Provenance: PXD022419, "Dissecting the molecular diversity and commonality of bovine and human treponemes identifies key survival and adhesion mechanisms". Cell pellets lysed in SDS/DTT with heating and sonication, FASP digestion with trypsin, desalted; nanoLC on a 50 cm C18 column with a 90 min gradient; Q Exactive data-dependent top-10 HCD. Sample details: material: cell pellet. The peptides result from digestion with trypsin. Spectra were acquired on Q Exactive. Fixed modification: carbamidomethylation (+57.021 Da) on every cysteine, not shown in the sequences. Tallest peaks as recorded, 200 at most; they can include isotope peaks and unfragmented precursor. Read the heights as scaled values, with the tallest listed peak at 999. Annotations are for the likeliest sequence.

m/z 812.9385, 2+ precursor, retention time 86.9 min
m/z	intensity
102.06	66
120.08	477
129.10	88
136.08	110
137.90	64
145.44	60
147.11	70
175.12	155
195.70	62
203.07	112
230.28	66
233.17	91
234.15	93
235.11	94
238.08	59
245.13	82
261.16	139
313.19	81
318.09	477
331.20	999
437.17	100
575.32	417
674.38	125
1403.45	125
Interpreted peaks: F immonium 120.08, y1-H2O 129.10, y1 147.11, b2 203.07, internal FL-CO 233.17, y2 234.15, internal PF 245.13, internal FL 261.16, y3-H2O 313.19, b3 318.09, y3 331.20, y5 575.32, y6 674.38
Best candidate: SDDFLIFLVPFPSK, 0.99
Formula: C80H117N15O21; Precursor mass error: +4.7 ppm; Residues whose order the peaks leave open: S1-D2, F4-L8, P10-F11